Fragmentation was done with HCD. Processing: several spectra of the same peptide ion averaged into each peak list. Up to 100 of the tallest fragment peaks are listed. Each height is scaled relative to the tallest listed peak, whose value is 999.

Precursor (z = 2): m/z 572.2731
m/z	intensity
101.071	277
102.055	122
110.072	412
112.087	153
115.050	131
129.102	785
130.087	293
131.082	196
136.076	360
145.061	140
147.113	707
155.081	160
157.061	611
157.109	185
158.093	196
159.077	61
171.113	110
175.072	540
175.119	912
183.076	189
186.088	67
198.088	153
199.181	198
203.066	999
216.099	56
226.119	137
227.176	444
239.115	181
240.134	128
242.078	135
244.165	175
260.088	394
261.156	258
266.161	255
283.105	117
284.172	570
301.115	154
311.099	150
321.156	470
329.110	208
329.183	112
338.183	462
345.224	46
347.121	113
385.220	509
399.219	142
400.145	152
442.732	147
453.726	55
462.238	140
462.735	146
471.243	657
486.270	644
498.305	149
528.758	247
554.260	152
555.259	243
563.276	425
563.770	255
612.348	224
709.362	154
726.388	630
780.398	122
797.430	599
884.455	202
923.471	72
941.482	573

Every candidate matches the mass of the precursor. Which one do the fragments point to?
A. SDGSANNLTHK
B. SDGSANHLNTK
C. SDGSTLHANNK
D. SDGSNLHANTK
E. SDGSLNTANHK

A

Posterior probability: 99%
Fragment assignments:
y1: 147.11
y2: 284.17
y3: 385.22
y4: 498.31
y5: 612.35
y6: 726.39
y7: 797.43
y7^2+: 399.22
y8: 884.46
y8^2+: 442.73
y9: 941.48
y9^2+: 471.24
y10^2+: 528.76
b2: 203.07
b3: 260.09
b4: 347.12
y1-H2O: 129.10
y1-NH3: 130.09
y2-H2O: 266.16
y6-NH3: 709.36
y7-NH3: 780.40
y9-H2O: 923.47
y9-H2O^2+: 462.24
y9-NH3^2+: 462.74
b3-H2O: 242.08
b4-H2O: 329.11
b5-H2O: 400.15
a2: 175.07
int. SA-CO: 131.08
int. GS: 145.06
int. AN-CO: 158.09
int. SA: 159.08
int. AN: 186.09
int. GSA-H2O: 198.09
int. GSA: 216.10
int. TH: 239.12
int. NLT: 329.18
imm(H): 110.07